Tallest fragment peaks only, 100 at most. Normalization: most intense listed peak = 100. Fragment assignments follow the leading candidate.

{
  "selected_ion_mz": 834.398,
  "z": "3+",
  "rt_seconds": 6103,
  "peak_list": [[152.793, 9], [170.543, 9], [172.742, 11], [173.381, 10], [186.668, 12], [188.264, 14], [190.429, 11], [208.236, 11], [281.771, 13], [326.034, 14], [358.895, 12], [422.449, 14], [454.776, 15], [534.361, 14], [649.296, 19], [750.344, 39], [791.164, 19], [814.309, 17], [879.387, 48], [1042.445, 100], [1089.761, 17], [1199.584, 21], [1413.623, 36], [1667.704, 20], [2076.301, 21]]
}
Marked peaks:
649.296 y(5)
750.344 y(6)
879.387 y(7)
1042.445 y(8)
1413.623 y(11)
Proposed peptide: SSIMVGLGETIEEIYETMDDLR, 0.60

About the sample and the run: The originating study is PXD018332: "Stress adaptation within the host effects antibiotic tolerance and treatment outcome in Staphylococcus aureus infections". Taxonomy: Staphylococcus aureus. Experimental condition: extract: insoluble protein fraction, trypsin digest. Proteins were digested with trypsin. The instrument used was Q Exactive.